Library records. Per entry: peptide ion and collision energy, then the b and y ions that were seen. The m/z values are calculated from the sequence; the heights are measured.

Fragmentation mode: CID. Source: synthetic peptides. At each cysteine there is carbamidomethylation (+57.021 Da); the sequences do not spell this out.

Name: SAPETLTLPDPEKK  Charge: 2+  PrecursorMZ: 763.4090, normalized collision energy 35
	1379.705[25] [b13]
	1367.742[22] [y12]
	1270.689[11] [y11]
	1251.610[35] [b12]
	1141.646[64] [y10]
	1122.568[1] [b11]
	1040.599[62] [y9]
	1025.515[50] [b10]
	927.515[208] [y8]
	910.488[5] [b9]
	826.467[90] [y7]
	813.435[75] [b8]
	719.893[23] [y13++]
	713.383[327] [y6]
	700.351[22] [b7]
	690.356[4] [b13++]
	684.374[999] [y12++]
	635.848[4] [y11++]
	616.330[10] [y5]
	599.304[25] [b6]
	571.327[29] [y10++]
	520.803[1] [y9++]
	501.303[282] [y4]
	486.219[9] [b5]
	464.261[1] [y8++]
	404.250[6] [y3]
	385.172[10] [b4]
	275.208[51] [y2]
	256.129[2] [b3]

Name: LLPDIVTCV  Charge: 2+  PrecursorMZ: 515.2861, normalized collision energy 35
	916.481[6] [y8]
	912.486[86] [b8]
	803.397[66] [y7]
	752.455[45] [b7]
	706.344[3] [y6]
	651.408[999] [b6]
	591.317[14] [y5]
	552.339[275] [b5]
	478.233[227] [y4]
	439.255[17] [b4]
	379.165[651] [y3]
	324.228[4] [b3]
	278.117[28] [y2]
	227.175[40] [b2]

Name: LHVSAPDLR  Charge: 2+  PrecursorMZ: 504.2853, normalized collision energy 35
	894.479[3] [y8]
	833.452[8] [b8]
	757.420[969] [y7]
	720.367[584] [b7]
	658.352[670] [y6]
	605.341[3] [b6]
	571.320[83] [y5]
	508.288[118] [b5]
	500.283[1] [y4]
	447.743[271] [y8++]
	437.251[48] [b4]
	417.229[1] [b8++]
	403.230[4] [y3]
	379.214[1] [y7++]
	350.219[509] [b3]
	303.174[1] [b6++]
	288.203[999] [y2]
	286.164[1] [y5++]
	254.648[2] [b5++]
	251.150[665] [b2]
	219.129[1] [b4++]
	175.119[25] [y1]

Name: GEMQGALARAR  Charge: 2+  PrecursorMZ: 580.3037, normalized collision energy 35
	985.488[91] [b10]
	973.536[6] [y9]
	914.451[61] [b9]
	842.495[22] [y8]
	758.350[13] [b8]
	714.437[80] [y7]
	687.313[15] [b7]
	657.415[20] [y6]
	586.378[15] [y5]
	574.229[5] [b6]
	551.793[23] [y10++]
	503.192[11] [b5]
	493.248[7] [b10++]
	487.272[999] [y9++]
	473.294[34] [y4]
	446.170[19] [b4]
	421.751[53] [y8++]
	402.257[17] [y3]
	357.722[37] [y7++]
	329.211[14] [y6++]
	318.112[28] [b3]
	293.693[7] [y5++]
	246.156[35] [y2]
	187.071[23] [b2]
	175.119[30] [y1]

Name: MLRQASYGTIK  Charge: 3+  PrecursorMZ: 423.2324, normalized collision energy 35
	1008.493[6] [b9]
	907.445[1] [b8]
	867.457[3] [y8]
	850.424[5] [b7]
	739.398[31] [y7]
	687.361[103] [b6]
	668.361[268] [y6]
	600.329[106] [b5]
	581.329[489] [y5]
	568.825[999] [y10++]
	561.292[113] [b10++]
	529.292[58] [b4]
	512.283[769] [y9++]
	504.750[58] [b9++]
	454.226[19] [b8++]
	434.232[6] [y8++]
	418.266[54] [y4]
	401.233[369] [b3]
	370.203[47] [y7++]
	361.245[52] [y3]
	344.184[280] [b6++]
	300.668[131] [b5++]
	291.168[157] [y5++]
	265.149[58] [b4++]
	260.197[39] [y2]
	245.132[119] [b2]
	209.637[7] [y4++]
	201.120[136] [b3++]
	181.126[2] [y3++]
	147.113[52] [y1]
	130.602[28] [y2++]

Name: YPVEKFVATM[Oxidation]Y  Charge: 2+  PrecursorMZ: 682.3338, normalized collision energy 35
	1200.597[93] [y10]
	1182.586[57] [b10]
	1103.544[551] [y9]
	1035.551[572] [b9]
	1004.476[511] [y8]
	934.503[724] [b8]
	875.433[320] [y7]
	863.466[999] [b7]
	764.398[164] [b6]
	747.338[176] [y6]
	617.329[214] [b5]
	600.802[980] [y10++]
	591.797[735] [b10++]
	552.276[74] [y9++]
	518.279[54] [b9++]
	501.201[615] [y4]
	489.234[207] [b4]
	438.220[19] [y7++]
	432.237[5] [b7++]
	430.164[456] [y3]
	382.703[7] [b6++]
	360.192[148] [b3]
	329.117[539] [y2]
	309.168[6] [b5++]
	261.123[209] [b2]

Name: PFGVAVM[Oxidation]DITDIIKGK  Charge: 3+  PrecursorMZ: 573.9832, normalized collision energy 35
	1388.713[11] [b13]
	1319.724[1] [y12]
	1275.629[8] [b12]
	1248.687[1] [y11]
	1162.545[45] [b11]
	1149.618[21] [y10]
	1047.518[7] [b10]
	1002.583[70] [y9]
	946.470[27] [b9]
	887.556[33] [y8]
	833.386[216] [b8]
	811.945[656] [y15++]
	787.418[18] [b15++]
	774.472[449] [y7]
	738.411[999] [y14++]
	718.359[75] [b7]
	709.900[103] [y13++]
	673.424[143] [y6]
	660.366[297] [y12++]
	624.847[87] [y11++]
	571.324[1] [b6]
	558.397[83] [y5]
	501.795[27] [y9++]
	472.255[136] [b5]
	445.313[85] [y4]
	444.282[90] [y8++]
	401.218[108] [b4]
	387.740[64] [y7++]
	337.216[19] [y6++]
	332.229[41] [y3]
	302.150[53] [b3]
	279.702[36] [y5++]
	245.128[109] [b2]
	223.160[1] [y4++]
	204.134[39] [y2]
	166.618[3] [y3++]